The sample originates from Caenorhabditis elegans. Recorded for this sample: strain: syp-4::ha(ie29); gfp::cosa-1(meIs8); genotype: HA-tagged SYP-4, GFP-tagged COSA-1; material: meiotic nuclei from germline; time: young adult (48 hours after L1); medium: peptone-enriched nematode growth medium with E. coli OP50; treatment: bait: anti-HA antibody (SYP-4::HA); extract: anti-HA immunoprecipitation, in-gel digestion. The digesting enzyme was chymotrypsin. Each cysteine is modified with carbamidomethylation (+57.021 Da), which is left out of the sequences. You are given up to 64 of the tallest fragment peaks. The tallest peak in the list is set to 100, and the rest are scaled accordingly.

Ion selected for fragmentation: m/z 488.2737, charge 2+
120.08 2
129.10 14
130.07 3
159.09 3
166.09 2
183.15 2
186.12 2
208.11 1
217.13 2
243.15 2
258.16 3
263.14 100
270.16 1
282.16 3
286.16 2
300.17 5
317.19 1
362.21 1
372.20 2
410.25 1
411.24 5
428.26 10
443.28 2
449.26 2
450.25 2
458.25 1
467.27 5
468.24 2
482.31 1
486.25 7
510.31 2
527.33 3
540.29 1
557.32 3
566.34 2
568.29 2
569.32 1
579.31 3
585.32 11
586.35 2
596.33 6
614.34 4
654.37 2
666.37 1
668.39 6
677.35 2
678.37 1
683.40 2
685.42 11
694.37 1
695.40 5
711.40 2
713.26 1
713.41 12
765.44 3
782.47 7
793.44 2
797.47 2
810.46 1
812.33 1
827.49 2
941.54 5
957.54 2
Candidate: KNGKWVPF
Confidence in the match: high
Formula: C48H70N12O10
Error: -1.0 ppm
Intensity explained: 67%
Bonds covered: 6 of 7
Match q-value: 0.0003
From protein: Dolichyl-diphosphooligosaccharide--protein glycosyltransferase 48 kDa subunit (ostb-1, P45971)
Position in protein: 319-326
Taxon: Caenorhabditis elegans
Precursor neutral mass: 974.533 Da
Ion assignments:
120.08  F immonium
159.09  W immonium
166.09  y1
186.12  internal-GK
243.15  b2
258.16  internal-WV-CO
263.14  y2
282.16  b3-H2O
286.16  internal-WV
300.17  b3
362.21  y3
372.20  internal-GKW
410.25  b4-H2O
411.24  b4-NH3
428.26  b4
486.25  internal-NGKW
586.35  a5
596.33  b5-H2O
614.34  b5
685.42  a6
695.40  b6-H2O
713.41  b6
782.47  a7
793.44  b7-NH3
810.46  b7